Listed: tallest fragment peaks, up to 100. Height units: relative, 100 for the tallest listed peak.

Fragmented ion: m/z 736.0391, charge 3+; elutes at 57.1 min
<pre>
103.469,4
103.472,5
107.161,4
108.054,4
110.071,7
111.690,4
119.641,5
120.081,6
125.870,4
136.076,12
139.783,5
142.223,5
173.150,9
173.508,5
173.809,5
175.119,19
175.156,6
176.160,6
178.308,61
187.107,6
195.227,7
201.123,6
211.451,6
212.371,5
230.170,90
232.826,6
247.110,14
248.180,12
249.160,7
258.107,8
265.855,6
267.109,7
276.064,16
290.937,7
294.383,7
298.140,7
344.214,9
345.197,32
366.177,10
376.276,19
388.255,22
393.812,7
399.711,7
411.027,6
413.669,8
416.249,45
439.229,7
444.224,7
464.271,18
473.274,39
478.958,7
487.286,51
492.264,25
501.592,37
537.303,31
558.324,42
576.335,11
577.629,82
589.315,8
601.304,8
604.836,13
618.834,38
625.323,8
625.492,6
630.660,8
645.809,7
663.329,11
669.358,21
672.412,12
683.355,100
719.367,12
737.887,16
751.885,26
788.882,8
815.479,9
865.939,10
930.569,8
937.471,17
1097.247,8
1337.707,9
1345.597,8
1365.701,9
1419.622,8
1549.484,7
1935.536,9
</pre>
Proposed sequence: (tmt)-NK(tmt)EDQYEHLDAADVT - near certain, 98%
Mods: a TMT 6/10/11-plex tag on the N-terminus and a TMT 6/10/11-plex tag on K2
Molecular formula: C89[13C]8H150N22[15N]2O34
Monoisotopic mass: 2205.0955 Da
Share of listed intensity explained: 32%
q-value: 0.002
Protein's organism: Mus musculus
Observed mass: 2205.095 Da
Specificity: one end was not made by the enzyme
Residues whose order the peaks leave open: K2-D4, L9-D10, A11-T15
Peaks accounted for:
b1: 344.214
b4++: 473.274
b5++: 537.303
b6++: 618.834
b7: 1365.701
b7++: 683.355
b8++: 751.885
b10++: 865.939
y2-H2O: 201.123
b4-H2O++: 464.271
a7: 1337.707
internal-DAA: 258.107
internal-HLD: 366.177
Imm-H: 110.071
Imm-Y: 136.076
tag ion: 230.170

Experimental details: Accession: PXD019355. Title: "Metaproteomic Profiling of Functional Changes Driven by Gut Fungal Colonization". Sample from Mus musculus. The sample: material: jejunal tissue. The proteins underwent trypsin digestion. MS2 spectra: HCD, acquired on Orbitrap Fusion Lumos.